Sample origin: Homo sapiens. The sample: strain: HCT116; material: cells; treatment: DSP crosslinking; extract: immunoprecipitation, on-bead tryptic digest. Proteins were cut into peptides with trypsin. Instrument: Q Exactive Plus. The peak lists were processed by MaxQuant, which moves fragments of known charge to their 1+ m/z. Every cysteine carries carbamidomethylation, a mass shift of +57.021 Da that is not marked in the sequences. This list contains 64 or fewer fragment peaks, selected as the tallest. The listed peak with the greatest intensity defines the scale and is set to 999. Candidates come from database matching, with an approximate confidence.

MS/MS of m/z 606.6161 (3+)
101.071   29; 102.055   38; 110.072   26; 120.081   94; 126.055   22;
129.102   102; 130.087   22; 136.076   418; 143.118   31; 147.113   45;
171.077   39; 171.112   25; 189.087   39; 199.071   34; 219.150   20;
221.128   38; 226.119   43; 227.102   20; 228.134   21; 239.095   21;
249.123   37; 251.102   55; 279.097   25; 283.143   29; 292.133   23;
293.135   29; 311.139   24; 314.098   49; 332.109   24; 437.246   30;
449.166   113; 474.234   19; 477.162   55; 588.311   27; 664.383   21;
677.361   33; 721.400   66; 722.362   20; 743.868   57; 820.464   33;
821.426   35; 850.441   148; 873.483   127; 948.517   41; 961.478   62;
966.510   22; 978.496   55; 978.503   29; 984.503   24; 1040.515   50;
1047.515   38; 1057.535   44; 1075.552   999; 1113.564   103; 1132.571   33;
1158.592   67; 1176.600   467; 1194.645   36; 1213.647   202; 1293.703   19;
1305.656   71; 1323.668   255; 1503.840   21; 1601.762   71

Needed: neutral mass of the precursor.
1816.826 Da, from (m/z − 1.00728) × 3.

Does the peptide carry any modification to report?
None.

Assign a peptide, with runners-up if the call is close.
ESDYFTPQGEFRVDK, very strong

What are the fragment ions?
147.11: y1
664.38: y5
850.44: y7
978.50: y8
1075.55: y9
1176.60: y10
1323.67: y11
743.87: y12(2+)
1601.76: y13
332.11: b3
129.10: y1-H2O
130.09: y1-NH3
961.48: y8-NH3
1057.54: y9-H2O
1158.59: y10-H2O
1305.66: y11-H2O
199.07: b2-H2O
314.10: b3-H2O
477.16: b4-H2O
102.06: a1
189.09: a2
221.13: internal-FT-CO
226.12: internal-PQ
249.12: internal-FT
251.10: internal-DY-CO
279.10: internal-DY
283.14: internal-YF-CO
311.14: internal-YF
474.23: internal-FTPQ
101.07: Q immonium
120.08: F immonium
136.08: Y immonium